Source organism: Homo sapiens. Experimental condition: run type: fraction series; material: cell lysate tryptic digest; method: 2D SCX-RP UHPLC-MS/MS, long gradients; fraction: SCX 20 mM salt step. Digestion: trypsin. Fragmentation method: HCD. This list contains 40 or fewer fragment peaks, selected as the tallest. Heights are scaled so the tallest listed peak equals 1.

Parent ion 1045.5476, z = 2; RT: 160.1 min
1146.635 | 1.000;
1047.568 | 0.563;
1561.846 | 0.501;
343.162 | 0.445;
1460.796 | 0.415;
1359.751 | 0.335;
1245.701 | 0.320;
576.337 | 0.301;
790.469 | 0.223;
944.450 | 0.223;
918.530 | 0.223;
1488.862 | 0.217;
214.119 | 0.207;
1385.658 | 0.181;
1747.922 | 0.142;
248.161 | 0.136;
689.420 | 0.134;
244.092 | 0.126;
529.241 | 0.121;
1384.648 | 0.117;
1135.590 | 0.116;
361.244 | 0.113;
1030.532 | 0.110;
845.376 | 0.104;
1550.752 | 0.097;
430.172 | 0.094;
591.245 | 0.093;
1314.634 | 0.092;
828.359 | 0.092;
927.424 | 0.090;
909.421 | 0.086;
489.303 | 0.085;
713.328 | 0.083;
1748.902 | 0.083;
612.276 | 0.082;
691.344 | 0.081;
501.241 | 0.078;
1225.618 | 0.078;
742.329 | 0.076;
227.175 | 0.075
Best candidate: VNQ(deam)WTTNVVEQTLSQLTK, probability 90% or VN(deam)QWTTNVVEQTLSQLTK, probability 10%
The site of the modification is ambiguous.
Modifications: deamidation on Q3
Monoisotopic mass: 2089.0691 Da
Error: +5.5 ppm
Backbone bonds with an ion: 15 of 17
Source protein: Dynein light chain Tctex-type 1 (DYNLT1, P63172)
Precursor neutral mass: 2089.081 Da
Order not shown by the fragments: V1-N2, T17-K18
Assigned peaks for the first candidate: {"1146.635": "y10", "1047.568": "y9", "1561.846": "y14", "343.162": "b3", "1460.796": "y13", "1359.751": "y12", "1245.701": "y11", "576.337": "y5", "790.469": "y7", "944.450": "b8", "918.530": "y8", "214.119": "b2", "1385.658": "b12-NH3 isotope", "1747.922": "y15", "248.161": "y2", "689.420": "y6", "244.092": "NQ(deam) internal", "529.241": "b4", "1384.648": "b12-NH3", "361.244": "y3", "845.376": "b7", "430.172": "NQ(deam)W internal", "828.359": "b7-NH3", "927.424": "b8-NH3", "489.303": "y4", "713.328": "b6-H2O", "612.276": "b5-H2O"}